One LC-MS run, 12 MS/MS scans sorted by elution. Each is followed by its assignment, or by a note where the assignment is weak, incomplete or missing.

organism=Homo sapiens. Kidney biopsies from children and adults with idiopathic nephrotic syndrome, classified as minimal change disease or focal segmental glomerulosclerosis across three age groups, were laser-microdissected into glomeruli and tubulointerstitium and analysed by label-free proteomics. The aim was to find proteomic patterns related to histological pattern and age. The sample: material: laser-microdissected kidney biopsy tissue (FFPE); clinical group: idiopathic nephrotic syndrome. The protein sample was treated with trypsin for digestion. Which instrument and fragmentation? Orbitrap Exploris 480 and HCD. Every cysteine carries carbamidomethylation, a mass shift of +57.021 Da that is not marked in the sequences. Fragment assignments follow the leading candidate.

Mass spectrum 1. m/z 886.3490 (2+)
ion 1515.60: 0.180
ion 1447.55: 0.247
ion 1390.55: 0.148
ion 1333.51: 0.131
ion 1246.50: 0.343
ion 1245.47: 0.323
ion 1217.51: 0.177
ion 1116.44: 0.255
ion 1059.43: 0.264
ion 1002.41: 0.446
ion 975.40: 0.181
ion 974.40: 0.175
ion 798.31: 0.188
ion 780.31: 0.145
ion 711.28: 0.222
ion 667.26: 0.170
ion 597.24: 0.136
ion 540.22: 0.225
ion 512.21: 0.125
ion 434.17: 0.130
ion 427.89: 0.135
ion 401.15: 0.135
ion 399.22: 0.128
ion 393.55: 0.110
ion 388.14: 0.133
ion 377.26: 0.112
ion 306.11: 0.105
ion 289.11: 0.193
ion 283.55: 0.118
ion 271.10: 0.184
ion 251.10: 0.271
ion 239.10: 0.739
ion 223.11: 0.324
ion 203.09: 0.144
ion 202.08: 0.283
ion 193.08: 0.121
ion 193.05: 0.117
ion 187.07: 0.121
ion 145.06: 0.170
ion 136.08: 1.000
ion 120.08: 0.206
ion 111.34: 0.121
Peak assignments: imm F at 120.08; imm Y at 136.08; internal-GS at 145.06; b3 at 202.08; internal-SY-CO at 223.11; y2 at 239.10; internal-SY at 251.10; internal-SGGS at 289.11; b7 at 540.22; b8 at 597.24; b10 at 711.28; b11-H2O at 780.31; b11 at 798.31; y11 at 974.40; y11 M+1 at 975.40; b13 at 1002.41; b14 at 1059.43; b15 at 1116.44; b16 at 1245.47; b20-H2O at 1515.60
Assignment: GGSGGSHGGGSGFGGESGGSYG (fairly high)
Formula: C70H98N24O31; Share of listed intensity explained: 65%; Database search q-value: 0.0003; Species: Homo sapiens; Order not shown by the fragments: G1-S3, G4-H7, G12-F13, S17-S20, Y21-G22

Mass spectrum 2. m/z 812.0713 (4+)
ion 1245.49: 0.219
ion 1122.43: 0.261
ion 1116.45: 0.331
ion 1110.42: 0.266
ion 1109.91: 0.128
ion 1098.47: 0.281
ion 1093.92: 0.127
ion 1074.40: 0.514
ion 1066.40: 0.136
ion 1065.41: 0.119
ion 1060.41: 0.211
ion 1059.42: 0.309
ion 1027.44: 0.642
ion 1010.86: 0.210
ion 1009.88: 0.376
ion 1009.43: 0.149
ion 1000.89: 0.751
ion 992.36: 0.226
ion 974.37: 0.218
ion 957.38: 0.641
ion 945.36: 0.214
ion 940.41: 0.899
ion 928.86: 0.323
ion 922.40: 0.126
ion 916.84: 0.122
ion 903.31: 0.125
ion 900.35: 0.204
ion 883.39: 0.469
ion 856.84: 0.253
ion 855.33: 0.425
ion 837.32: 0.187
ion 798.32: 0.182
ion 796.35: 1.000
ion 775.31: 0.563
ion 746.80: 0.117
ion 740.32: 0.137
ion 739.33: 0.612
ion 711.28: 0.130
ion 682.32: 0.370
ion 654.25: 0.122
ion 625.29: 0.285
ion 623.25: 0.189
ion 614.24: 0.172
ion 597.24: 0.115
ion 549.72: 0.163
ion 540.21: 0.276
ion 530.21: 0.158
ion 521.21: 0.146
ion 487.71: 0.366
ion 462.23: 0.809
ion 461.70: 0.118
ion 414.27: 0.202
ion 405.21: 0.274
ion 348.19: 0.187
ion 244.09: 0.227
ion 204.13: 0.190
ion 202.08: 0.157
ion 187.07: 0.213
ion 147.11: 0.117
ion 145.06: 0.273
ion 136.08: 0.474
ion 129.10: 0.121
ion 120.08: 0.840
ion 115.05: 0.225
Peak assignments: none made
Assignment: no confident match

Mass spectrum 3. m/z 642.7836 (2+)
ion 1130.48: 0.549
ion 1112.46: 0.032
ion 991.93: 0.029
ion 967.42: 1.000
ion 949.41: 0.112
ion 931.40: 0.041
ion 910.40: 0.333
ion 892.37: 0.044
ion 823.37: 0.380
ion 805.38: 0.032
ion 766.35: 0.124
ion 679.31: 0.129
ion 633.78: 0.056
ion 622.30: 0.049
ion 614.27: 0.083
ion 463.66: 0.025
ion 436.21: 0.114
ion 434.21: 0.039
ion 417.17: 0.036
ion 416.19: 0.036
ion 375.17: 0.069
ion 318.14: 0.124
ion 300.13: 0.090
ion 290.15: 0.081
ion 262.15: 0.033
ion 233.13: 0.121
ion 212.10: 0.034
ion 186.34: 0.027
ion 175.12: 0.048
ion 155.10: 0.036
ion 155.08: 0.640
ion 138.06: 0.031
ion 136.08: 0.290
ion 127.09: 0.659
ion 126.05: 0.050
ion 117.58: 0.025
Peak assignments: a2 at 127.09; imm Y at 136.08; b2 at 155.08; y1 at 175.12; y2 at 262.15; a3 at 290.15; b3-H2O at 300.13; b3 at 318.14; b4 at 375.17; y4 at 436.21; y12++ at 614.27; y5 at 622.30; precursor-H2O++ at 633.78; y6 at 679.31; y7 at 766.35; y8 at 823.37; y9 at 910.40; y10-H2O at 949.41; y10 at 967.42; y11 at 1130.48
Assignment: GPYGSGSGWSSSR (high)
Formula: C54H77N17O20; Share of listed intensity explained: 89%; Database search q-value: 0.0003; Species: Homo sapiens; Order not shown by the fragments: none

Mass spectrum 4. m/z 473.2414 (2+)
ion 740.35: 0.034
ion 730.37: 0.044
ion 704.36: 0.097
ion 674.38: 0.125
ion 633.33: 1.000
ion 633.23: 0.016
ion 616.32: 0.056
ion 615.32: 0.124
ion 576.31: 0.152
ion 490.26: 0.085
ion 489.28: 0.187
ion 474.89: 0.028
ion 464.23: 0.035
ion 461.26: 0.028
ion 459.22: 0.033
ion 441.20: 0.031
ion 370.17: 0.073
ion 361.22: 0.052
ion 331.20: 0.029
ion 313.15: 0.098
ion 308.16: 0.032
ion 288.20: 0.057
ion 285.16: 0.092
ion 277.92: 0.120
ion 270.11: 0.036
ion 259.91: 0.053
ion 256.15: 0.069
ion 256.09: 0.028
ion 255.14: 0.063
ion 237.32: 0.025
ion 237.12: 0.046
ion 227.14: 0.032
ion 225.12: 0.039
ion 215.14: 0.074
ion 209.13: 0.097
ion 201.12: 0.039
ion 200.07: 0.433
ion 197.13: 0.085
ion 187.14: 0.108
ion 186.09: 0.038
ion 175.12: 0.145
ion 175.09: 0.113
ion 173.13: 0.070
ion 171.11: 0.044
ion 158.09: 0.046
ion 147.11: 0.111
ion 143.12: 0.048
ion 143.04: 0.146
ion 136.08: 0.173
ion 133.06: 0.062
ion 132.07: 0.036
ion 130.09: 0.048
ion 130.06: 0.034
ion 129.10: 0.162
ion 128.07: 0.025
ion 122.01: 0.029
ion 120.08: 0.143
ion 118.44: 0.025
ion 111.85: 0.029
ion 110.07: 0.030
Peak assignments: internal-LG-CO at 143.12; y1-NH3 at 158.09; internal-LG at 171.11; y1 at 175.12; b2 at 200.07; a3 at 285.16; y6-H2O++ at 308.16; b3 at 313.15; b4 at 370.17; precursor-H2O++ at 464.23; y4 at 489.28; y5 at 576.31; y6-H2O at 615.32; y6 at 633.33
Assignment: (+27.99)-GNLGSKGER (fairly high)
Formula: C37H64N14O15; Share of listed intensity explained: 46%; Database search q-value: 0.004; Species: Homo sapiens; Order not shown by the fragments: G1-N2, K6-E8

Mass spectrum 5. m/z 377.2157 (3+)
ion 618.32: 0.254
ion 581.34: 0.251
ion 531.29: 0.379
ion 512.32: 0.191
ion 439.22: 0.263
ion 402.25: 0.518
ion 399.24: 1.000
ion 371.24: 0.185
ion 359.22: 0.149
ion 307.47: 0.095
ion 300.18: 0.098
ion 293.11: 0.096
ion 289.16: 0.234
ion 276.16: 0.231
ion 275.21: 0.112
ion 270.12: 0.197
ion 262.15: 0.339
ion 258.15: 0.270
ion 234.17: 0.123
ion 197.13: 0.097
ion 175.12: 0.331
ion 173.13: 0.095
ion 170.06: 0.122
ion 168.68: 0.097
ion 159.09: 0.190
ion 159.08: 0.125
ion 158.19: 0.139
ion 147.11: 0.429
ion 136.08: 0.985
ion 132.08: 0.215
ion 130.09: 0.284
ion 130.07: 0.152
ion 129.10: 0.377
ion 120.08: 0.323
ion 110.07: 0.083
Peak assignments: none made
Assignment: no confident match

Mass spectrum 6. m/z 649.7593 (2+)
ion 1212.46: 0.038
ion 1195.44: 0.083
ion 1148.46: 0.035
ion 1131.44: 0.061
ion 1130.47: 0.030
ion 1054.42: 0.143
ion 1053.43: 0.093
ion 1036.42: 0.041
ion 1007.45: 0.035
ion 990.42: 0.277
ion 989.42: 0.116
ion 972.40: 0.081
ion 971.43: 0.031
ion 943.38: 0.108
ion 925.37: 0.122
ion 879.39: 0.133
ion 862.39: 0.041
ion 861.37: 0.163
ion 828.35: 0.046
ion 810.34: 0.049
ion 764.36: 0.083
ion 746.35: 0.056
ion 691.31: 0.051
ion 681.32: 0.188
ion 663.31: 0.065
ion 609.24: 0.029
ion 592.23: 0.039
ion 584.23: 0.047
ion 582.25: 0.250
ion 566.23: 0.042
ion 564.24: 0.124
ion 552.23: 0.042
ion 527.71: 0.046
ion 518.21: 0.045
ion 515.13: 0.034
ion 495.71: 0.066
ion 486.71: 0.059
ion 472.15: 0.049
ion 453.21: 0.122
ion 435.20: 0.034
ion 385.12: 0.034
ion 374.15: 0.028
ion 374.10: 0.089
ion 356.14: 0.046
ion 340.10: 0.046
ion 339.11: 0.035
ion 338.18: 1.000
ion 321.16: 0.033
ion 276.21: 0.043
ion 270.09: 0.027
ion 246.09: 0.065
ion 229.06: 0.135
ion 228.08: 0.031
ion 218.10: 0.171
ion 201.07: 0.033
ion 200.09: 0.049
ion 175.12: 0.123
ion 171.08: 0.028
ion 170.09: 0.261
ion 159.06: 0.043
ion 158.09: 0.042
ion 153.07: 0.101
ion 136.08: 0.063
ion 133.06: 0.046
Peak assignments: imm Y at 136.08; y1-NH3 at 158.09; y1 at 175.12; a2 at 218.10; b2-H2O at 228.08; b2-NH3 at 229.06; b2 at 246.09; y2-NH3 at 321.16; y2 at 338.18; b3-H2O at 356.14; b3 at 374.15; y3-H2O at 435.20; y3 at 453.21; y8-H2O++ at 518.21; y4-H2O at 564.24; y4 at 582.25; y9-NH3++ at 584.23; y5-H2O at 663.31; y5 at 681.32; y6-CH4SO at 764.36; y6-H2O at 810.34; y6 at 828.35; y7-CH4SO at 861.37; y7 at 925.37; y8 at 1053.43
Assignment: NMQD(-18.01)M(+15.99)VEDYR (low); or NMQDM(+15.99)VE(-18.01)DYR (very low); or NMQDM(+15.99)VED(-18.01)YR (very low)
Species: Homo sapiens

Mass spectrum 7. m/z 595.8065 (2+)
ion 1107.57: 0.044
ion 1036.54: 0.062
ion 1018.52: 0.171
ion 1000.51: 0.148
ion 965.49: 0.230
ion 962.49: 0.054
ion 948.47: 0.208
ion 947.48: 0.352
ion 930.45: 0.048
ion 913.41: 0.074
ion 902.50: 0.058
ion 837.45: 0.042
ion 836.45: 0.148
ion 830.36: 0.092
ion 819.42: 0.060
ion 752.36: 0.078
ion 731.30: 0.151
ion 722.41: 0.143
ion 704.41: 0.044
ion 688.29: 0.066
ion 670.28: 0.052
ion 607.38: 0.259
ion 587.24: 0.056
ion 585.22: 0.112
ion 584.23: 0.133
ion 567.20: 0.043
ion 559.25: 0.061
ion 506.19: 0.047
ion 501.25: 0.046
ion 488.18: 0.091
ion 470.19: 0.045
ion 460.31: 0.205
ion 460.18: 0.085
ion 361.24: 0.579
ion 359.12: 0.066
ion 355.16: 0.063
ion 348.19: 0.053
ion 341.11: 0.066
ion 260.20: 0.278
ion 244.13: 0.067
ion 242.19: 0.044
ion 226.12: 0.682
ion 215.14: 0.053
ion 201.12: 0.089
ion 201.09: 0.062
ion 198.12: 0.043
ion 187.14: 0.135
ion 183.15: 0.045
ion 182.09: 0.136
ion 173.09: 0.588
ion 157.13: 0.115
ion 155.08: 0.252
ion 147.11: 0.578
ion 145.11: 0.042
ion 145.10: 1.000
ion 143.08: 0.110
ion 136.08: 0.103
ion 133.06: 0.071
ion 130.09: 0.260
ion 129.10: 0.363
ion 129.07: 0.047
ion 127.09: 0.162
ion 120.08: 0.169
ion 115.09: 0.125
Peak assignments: internal-AA-CO at 115.09; imm F at 120.08; y1-H2O at 129.10; y1-NH3 at 130.09; internal-AA at 143.08; a2 at 145.10; y1 at 147.11; b2-H2O at 155.08; b2 at 173.09; internal-TL-CO at 187.14; internal-VT at 201.12; internal-TL at 215.14; b3-H2O at 226.12; y2-H2O at 242.19; b3 at 244.13; y2 at 260.20; internal-E(-18.01)ND at 341.11; internal-FVT at 348.19; b4 at 355.16; y3 at 361.24; y4 at 460.31; internal-E(-18.01)NDF at 488.18; y9-NH3++ at 501.25; b6-NH3 at 567.20; b6 at 584.23; y5 at 607.38; y6 at 722.41; b7 at 731.30; y7-NH3 at 819.42; y7 at 836.45; b9-H2O at 913.41; y8-NH3 at 930.45; y8 at 947.48; y9-H2O at 1000.51; y9 at 1018.52
Assignment: TAAE(-18.01)NDFVTLK (low); or T(-18.01)AAENDFVTLK (very low)

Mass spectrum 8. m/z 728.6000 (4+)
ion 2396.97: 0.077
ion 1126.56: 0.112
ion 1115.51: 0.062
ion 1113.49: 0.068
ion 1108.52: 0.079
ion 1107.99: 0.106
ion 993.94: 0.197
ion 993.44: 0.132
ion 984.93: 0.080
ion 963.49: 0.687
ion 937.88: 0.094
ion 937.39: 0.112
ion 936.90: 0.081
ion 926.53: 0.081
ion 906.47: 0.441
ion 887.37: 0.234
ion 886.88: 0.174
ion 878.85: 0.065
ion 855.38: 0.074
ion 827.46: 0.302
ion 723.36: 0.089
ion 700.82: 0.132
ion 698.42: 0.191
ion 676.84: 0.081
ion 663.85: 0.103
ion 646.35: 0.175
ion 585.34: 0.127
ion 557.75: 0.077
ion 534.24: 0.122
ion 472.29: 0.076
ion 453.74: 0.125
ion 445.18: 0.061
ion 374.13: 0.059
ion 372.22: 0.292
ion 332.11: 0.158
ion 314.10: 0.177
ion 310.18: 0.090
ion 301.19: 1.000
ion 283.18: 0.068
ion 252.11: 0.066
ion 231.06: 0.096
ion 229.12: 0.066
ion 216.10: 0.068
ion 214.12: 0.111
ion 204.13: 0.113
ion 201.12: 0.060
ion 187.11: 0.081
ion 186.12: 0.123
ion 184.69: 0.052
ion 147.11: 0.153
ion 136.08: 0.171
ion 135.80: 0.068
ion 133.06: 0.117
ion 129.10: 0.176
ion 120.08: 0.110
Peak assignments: y1-H2O at 129.10; y1 at 147.11; y2-H2O at 186.12; y2-NH3 at 187.11; y2 at 204.13; b2 at 252.11; y3-H2O at 283.18; y3 at 301.19; y4 at 372.22; internal-NSGD at 374.13; b14+++ at 534.24; y6 at 585.34; y7 at 698.42; y8 at 827.46; b16++ at 886.88; y9 at 926.53; b18-NH3++ at 984.93; b18++ at 993.44; b18++ M+1 at 993.94; b9 at 1113.49
Assignment: NHKEEM(+15.99)SQLTGQNSGDVNVEINVAPGK (low)

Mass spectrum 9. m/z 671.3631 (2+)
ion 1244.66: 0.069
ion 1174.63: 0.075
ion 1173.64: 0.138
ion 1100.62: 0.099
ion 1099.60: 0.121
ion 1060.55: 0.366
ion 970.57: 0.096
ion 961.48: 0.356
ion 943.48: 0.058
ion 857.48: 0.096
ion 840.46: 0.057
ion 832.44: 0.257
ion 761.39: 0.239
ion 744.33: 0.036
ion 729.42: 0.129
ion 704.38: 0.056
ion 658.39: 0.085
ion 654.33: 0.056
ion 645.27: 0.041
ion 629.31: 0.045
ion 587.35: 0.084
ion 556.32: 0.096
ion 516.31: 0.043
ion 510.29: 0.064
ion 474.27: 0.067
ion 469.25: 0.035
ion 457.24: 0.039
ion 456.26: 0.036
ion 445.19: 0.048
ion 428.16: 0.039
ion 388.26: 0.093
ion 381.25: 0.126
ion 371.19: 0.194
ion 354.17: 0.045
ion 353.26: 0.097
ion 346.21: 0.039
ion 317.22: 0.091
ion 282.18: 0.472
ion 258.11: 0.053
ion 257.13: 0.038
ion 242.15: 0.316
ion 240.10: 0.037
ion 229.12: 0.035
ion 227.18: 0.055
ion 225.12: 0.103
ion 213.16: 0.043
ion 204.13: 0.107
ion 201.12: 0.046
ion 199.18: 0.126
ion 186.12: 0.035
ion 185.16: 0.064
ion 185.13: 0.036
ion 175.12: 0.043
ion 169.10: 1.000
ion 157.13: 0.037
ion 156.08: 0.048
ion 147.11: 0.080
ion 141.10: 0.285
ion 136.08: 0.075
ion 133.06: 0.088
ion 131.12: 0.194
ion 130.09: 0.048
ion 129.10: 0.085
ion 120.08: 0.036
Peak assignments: y1-H2O at 129.10; y1-NH3 at 130.09; a2 at 141.10; y1 at 147.11; internal-AI-CO at 157.13; b2 at 169.10; internal-AI at 185.13; internal-IV-CO at 185.16; y2-H2O at 186.12; internal-VE-CO at 201.12; y2 at 204.13; internal-IV at 213.16; internal-VE at 229.12; internal-EAG-H2O at 240.10; internal-ALG at 242.15; internal-EAG at 258.11; b3 at 282.18; y3 at 317.22; a4 at 353.26; b4 at 381.25; y4 at 388.26; b5 at 510.29; y5 at 516.31; y7 at 704.38; y8 at 761.39; y9 at 832.44; y10-H2O at 943.48; y10 at 961.48; y11 at 1060.55; y12 at 1173.64; y13 at 1244.66
Assignment: PAIVEAGGMQALGK (high)
Formula: C58H100N16O18S; Share of listed intensity explained: 66%; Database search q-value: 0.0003; Species: Homo sapiens; Order not shown by the fragments: G8-M9

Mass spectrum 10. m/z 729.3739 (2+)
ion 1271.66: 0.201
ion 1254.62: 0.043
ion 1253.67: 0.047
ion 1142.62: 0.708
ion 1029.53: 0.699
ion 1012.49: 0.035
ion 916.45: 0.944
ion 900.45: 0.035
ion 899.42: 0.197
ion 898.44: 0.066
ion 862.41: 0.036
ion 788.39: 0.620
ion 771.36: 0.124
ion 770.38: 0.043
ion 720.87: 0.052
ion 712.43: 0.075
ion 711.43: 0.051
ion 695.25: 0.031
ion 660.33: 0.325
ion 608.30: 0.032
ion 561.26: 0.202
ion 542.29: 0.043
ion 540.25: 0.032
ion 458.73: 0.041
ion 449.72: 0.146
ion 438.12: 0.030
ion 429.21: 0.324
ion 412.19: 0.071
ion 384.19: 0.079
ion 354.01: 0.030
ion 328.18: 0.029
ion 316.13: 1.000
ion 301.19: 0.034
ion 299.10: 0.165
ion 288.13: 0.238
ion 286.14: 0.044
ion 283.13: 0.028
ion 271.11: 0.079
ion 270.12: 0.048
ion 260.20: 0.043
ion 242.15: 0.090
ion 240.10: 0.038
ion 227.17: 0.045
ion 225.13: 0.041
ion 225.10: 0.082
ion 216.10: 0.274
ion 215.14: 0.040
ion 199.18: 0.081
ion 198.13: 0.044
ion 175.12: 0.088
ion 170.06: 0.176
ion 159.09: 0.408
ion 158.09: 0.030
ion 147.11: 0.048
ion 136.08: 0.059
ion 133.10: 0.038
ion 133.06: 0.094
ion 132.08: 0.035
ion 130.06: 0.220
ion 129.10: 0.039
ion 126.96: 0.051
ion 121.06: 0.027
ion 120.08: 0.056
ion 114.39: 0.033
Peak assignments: y1-NH3 at 158.09; imm W at 159.09; y1 at 175.12; internal-LL-CO at 199.18; internal-LL at 227.17; internal-LQ at 242.15; a2 at 288.13; b2 at 316.13; b3 at 429.21; y8-H2O++ at 449.72; y8++ at 458.73; b4 at 542.29; y5 at 561.26; y6 at 660.33; y7-H2O at 770.38; y7-NH3 at 771.36; y7 at 788.39; y8-H2O at 898.44; y8-NH3 at 899.42; y8 at 916.45; y9 at 1029.53; y10 at 1142.62; y11-NH3 at 1254.62; y11 at 1271.66
Assignment: WELLQQVD(-18.01)TSTR (very low); or WELLQQVDT(-18.01)STR (very low); or WELLQQVDTST(-18.01)R (very low); or WELLQQVDTS(-18.01)TR (very low)
Species: Homo sapiens

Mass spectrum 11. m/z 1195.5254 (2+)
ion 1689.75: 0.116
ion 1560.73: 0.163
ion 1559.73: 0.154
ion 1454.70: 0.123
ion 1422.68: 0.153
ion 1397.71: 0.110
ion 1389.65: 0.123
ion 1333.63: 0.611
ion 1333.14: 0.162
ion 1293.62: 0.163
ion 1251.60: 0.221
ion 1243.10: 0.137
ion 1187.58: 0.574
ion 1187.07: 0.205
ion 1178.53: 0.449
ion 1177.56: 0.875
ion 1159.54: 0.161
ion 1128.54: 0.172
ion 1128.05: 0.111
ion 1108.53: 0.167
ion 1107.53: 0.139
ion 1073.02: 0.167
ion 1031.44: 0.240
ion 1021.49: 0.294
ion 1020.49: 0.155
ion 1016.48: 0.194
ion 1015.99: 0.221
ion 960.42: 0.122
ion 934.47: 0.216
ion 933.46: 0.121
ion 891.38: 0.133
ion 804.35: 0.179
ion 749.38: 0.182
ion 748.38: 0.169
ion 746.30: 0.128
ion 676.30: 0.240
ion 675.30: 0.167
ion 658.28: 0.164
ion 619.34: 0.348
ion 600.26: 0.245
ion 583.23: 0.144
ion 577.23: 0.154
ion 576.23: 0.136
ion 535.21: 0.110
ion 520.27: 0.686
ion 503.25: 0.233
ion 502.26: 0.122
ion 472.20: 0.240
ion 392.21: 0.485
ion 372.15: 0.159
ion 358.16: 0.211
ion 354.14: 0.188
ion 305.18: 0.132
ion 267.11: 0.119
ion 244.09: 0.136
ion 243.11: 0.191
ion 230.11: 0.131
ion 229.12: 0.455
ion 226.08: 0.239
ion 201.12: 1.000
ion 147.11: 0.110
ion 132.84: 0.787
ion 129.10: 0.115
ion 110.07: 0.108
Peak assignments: imm H at 110.07; a2 at 201.12; b2 at 229.12; b13-H2O++ at 804.35; y8-H2O at 960.42; y11 at 1293.62; y12 at 1422.68; y13 at 1559.73; y13 M+1 at 1560.73; y14-NH3 at 1689.75
Assignment: EVYQ(+0.98)YM(+15.99)HETITVNGCPEFR (very low)

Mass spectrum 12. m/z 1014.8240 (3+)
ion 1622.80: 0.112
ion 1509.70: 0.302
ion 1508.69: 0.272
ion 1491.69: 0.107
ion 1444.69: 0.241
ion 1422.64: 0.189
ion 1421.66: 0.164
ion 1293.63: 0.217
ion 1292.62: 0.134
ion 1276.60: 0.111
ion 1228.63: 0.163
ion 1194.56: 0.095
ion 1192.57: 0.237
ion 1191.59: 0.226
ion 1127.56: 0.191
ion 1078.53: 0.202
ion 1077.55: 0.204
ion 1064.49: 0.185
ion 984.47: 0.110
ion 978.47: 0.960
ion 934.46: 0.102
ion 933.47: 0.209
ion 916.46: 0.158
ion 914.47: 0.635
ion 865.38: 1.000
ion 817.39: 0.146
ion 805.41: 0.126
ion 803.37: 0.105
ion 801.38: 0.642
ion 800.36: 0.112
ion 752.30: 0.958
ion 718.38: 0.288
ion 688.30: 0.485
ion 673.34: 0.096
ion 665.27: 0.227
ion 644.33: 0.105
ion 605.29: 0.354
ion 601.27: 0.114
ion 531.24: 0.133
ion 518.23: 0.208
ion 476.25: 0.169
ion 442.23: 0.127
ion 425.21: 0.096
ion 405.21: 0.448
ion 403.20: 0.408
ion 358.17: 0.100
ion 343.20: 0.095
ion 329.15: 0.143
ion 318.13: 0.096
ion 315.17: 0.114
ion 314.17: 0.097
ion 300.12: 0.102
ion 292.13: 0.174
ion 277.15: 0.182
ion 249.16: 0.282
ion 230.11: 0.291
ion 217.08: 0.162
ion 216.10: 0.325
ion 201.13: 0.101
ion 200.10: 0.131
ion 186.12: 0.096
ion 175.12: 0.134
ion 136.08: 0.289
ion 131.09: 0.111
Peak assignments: imm Y at 136.08; y1 at 175.12; internal-QA at 200.10; internal-LS at 201.13; internal-SQ at 216.10; internal-SE at 217.08; internal-QT at 230.11; a2 at 249.16; b2 at 277.15; internal-YQ at 292.13; internal-SET-H2O at 300.12; internal-AEL at 314.17; internal-TNV at 315.17; internal-SET at 318.13; internal-QAE at 329.15; internal-QTQ at 358.17; y3 at 403.20; b3 at 405.21; internal-QAEL at 442.23; b4 at 476.25; y4 at 518.23; b5 at 605.29; y5 at 665.27; y6-CH4SO at 688.30; b6 at 718.38; y6 at 752.30; y7-CH4SO at 801.38; b7 at 805.41; y7 at 865.38; y8-CH4SO at 914.47; b8-NH3 at 916.46; b8 at 933.47; y8 at 978.47; b9 at 1064.49; y9 at 1077.55; y10 at 1191.59; b10 at 1192.57; y11-CH4SO at 1228.63; b11-NH3 at 1276.60; y11 at 1292.62; b11 at 1293.63; b12 at 1421.66; y13-CH4SO at 1444.69; y13-NH3 at 1491.69; y13 at 1508.69; y13 M+1 at 1509.70
Assignment: LYQAELSQMQTQISETNVILSM(+15.99)DNNR (high)
Formula: C126H208N36O47S2; Share of listed intensity explained: 85%; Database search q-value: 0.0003; Species: Homo sapiens; Order not shown by the fragments: L1-Y2, S14-E15